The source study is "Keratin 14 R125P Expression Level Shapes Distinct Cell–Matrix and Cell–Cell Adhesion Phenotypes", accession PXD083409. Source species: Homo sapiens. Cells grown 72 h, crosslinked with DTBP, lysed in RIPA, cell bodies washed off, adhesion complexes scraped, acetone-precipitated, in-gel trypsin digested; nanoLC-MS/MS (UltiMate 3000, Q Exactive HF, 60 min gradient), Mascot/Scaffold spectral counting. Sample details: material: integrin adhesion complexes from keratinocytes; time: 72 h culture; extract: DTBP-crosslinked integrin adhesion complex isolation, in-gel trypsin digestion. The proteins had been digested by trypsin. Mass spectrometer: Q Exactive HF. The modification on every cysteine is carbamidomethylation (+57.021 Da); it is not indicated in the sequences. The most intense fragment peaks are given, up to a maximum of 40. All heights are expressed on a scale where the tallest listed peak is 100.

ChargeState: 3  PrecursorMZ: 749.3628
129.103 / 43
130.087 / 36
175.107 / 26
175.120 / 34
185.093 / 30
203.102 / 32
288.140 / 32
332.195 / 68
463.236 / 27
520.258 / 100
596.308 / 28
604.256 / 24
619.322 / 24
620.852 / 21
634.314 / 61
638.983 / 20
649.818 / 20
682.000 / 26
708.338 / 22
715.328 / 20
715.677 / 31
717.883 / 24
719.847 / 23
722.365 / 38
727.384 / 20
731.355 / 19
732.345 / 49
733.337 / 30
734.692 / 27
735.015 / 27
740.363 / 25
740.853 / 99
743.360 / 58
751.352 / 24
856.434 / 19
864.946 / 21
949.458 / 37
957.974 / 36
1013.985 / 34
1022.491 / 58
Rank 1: TTEGEEETESRVPGSTRPQR, probability 90%
PTMs: none
Precursor mass error: +4.2 ppm
Backbone bonds with an ion: 6 of 19
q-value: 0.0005
Protein match: Nesprin-2 (SYNE2, Q8WXH0)
Protein positions: 6807-6826
Protein's organism: Homo sapiens
Fragment ions: 175.107 [a2] | 175.120 [y1] | 185.093 [b2-H2O] | 203.102 [b2] | 620.852 [y11²⁺] | 638.983 [y17³⁺] | 682.000 [y18³⁺] | 715.677 [y19³⁺] | 727.384 [y6-NH3] | 743.360 [prec-H2O³⁺] | 856.434 [y15-NH3²⁺] | 864.946 [y15²⁺] | 949.458 [y17-NH3²⁺] | 957.974 [y17²⁺] | 1013.985 [y18-NH3²⁺] | 1022.491 [y18²⁺]